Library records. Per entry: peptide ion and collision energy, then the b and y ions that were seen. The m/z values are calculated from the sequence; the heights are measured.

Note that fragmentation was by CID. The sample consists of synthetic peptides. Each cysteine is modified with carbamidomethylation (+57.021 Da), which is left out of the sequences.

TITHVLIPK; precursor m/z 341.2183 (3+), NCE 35
[
215.1390 10 b2+,
244.1656 2 y2+,
285.2047 1 y5++,
333.2027 1 b6++,
357.2496 1 y3+,
404.2580 100 y7++,
453.2456 1 b4+,
460.8000 7 y8++,
470.3337 2 y4+,
569.4021 1 y5+
]

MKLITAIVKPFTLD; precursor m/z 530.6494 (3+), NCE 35
[
187.1170 5 b3++,
247.1288 4 y2+,
329.7014 1 b6++,
373.2268 1 b3+,
386.2435 7 b7++,
410.2342 3 y7++,
435.7777 4 b8++,
466.7762 5 y8++,
486.3109 20 b4+,
495.2449 15 y4+,
499.8252 12 b9++,
502.2948 32 y9++,
587.3585 2 b5+,
592.2977 4 y5+,
621.8857 3 b11++,
658.3956 3 b6+,
672.4096 32 b12++,
720.3926 8 y6+,
728.9517 100 b13++,
729.9501 26 y13++,
771.4797 3 b7+,
819.4611 6 y7+,
870.5481 2 b8+
]

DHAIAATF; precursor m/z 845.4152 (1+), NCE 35
[
253.0931 11 b2+,
324.1302 25 b3+,
409.2082 4 y4+,
437.2143 33 b4+,
508.2514 48 b5+,
522.2922 5 y5+,
579.2885 100 b6+,
593.3293 6 y6+,
680.3362 99 b7+,
730.3882 6 y7+
]

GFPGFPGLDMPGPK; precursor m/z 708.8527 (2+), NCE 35
[
302.1499 1 b3+,
506.2398 15 b5+,
529.2803 2 y5+,
606.8077 100 y12++,
911.4655 27 y9+,
1115.5554 1 y11+,
1212.6082 1 y12+
]

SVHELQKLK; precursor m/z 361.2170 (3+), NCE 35
[
147.1128 1 y1+,
187.1077 6 b2+,
260.1969 1 y2+,
315.2209 4 y5++,
347.6796 1 b6++,
379.7422 2 y6++,
388.2918 3 y3+,
411.7271 2 b7++,
448.2716 100 y7++,
453.2092 2 b4+,
468.2691 4 b8++,
497.8058 4 y8++,
516.3504 1 y4+,
629.4344 1 y5+,
758.4771 1 y6+
]

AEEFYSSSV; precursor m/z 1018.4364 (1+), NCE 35
[
379.1823 2 y4+,
477.1980 5 b4+,
542.2457 22 y5+,
640.2613 41 b5+,
689.3141 18 y6+,
727.2933 41 b6+,
814.3254 65 b7+,
818.3567 13 y7+,
901.3574 100 b8+,
947.3993 6 y8+
]

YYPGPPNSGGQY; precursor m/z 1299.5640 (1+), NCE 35
[
722.3104 3 y7+,
819.3632 42 y8+,
876.3846 5 y9+,
973.4374 100 y10+,
1118.4901 5 b11+,
1136.5007 2 y11+
]

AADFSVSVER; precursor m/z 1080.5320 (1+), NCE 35
[
589.3304 2 y5+,
591.2773 1 b6+,
676.3624 1 y6+,
823.4308 100 y7+,
906.4203 1 b9+,
938.4578 6 y8+
]

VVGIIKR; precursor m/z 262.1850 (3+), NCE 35
[
175.1190 3 y1+,
199.1441 11 b2+,
256.1656 1 b3+,
293.7054 100 y5++,
343.2396 83 y6++
]

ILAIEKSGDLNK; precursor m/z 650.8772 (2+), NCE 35
[
227.1754 26 b2+,
261.1557 9 y2+,
298.2125 32 b3+,
334.7207 1 b6++,
374.2398 35 y3+,
378.2367 1 b7++,
381.2112 2 y7++,
406.7475 2 b8++,
411.2966 6 b4+,
445.7325 1 y8++,
464.2609 3 b9++,
489.2667 4 y4+,
502.2746 15 y9++,
520.8030 3 b10++,
537.7931 100 y10++,
540.3392 10 b5+,
546.2882 11 y5+,
577.8244 2 b11++,
594.3351 42 y11++,
633.3203 58 y6+,
668.4341 4 b6+,
755.4662 12 b7+,
761.4152 38 y7+,
812.4876 3 b8+,
890.4578 64 y8+,
927.5146 55 b9+,
1003.5419 36 y9+,
1040.5986 8 b10+,
1074.5790 50 y10+,
1154.6416 14 b11+
]

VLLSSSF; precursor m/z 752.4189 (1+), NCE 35
[
213.1598 4 b2+,
253.1183 16 y2+,
326.2438 20 b3+,
340.1503 9 y3+,
413.2758 62 b4+,
427.1823 46 y4+,
500.3079 46 b5+,
540.2664 99 y5+,
587.3399 100 b6+,
653.3505 16 y6+
]

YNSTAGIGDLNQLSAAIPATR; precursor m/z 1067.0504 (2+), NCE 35
[
347.2037 1 y3+,
444.2565 100 y4+,
514.2984 1 y10++,
537.2303 2 b5+,
557.3406 22 y5+,
571.3198 2 y11++,
628.3777 15 y6+,
685.3754 1 y13++,
699.4148 12 y7+,
707.3359 5 b7+,
713.8860 1 y14++,
764.3574 1 b8+,
770.4281 3 y15++,
786.4468 27 y8+,
798.9388 2 y16++,
834.4574 3 y17++,
879.3843 6 b9+,
884.9813 4 y18++,
899.5309 14 y9+,
928.4973 3 y19++,
985.5187 3 y20++,
992.4683 7 b10+,
1027.5895 13 y10+,
1106.5112 4 b11+,
1141.6324 15 y11+,
1234.5698 7 b12+,
1254.7164 12 y12+,
1347.6539 7 b13+,
1369.7434 8 y13+,
1426.7649 49 y14+,
1434.6859 4 b14+,
1505.7230 6 b15+,
1539.8489 5 y15+,
1576.7601 9 b16+,
1596.8704 14 y16+,
1667.9075 3 y17+,
1689.8442 52 b17+,
1786.8970 1 b18+,
1857.9341 1 b19+,
1958.9818 3 b20+
]